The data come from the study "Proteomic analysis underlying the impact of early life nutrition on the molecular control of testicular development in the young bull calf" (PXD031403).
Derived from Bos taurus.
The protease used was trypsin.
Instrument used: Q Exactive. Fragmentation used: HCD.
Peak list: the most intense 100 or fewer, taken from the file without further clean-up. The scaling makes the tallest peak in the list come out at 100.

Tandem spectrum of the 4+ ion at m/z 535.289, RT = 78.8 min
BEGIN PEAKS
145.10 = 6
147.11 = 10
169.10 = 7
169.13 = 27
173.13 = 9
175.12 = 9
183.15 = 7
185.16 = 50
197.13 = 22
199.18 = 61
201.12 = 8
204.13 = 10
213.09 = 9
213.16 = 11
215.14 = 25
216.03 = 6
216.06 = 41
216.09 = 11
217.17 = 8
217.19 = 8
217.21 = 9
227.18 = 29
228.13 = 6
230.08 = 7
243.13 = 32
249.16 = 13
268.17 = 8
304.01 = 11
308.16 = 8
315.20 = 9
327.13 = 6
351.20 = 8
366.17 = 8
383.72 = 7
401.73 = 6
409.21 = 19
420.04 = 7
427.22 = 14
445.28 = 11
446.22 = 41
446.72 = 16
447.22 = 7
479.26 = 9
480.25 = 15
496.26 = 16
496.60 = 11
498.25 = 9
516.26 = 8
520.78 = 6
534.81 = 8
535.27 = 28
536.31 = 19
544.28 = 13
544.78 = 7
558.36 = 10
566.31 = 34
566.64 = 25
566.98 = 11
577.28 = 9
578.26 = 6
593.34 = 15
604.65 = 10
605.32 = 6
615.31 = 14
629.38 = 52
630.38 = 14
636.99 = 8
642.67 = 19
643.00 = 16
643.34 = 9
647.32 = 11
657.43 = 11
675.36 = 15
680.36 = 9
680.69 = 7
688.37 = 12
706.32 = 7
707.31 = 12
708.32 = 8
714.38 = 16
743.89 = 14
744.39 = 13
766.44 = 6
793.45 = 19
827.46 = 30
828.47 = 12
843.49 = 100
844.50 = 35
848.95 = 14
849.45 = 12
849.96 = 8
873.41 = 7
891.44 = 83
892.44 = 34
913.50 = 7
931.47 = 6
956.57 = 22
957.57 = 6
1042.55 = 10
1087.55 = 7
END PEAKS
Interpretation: VINDPIHGHIEFHPLLMR
Confidence: 99%
Mods: none; Molecular formula: C98H152N28O24S; Bonds covered: 11 of 17; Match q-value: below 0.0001; Observed mass: 2137.127 Da
Explained peaks: y1 (175.12), y5 (629.38), y5(2+) (315.20), y6 (766.44), y6(2+) (383.72), y7 (913.50), y8 (1042.55), y11(2+) (675.36), y12(2+) (743.89), y12(3+) (496.26), y14(2+) (848.95), y14(3+) (566.31), y15(3+) (604.65), y16(3+) (642.67), y17(3+) (680.36), b2 (213.16), b11(3+) (409.21), a2 (185.16), int. NDP (327.13), y12(3+)+i (496.60), y14(3+)+i (566.64), y14(3+)+2i (566.98), y5+i (630.38), y16(3+)+i (643.00), y17(3+)+i (680.69), y12(2+)+i (744.39), y14(2+)+i (849.45)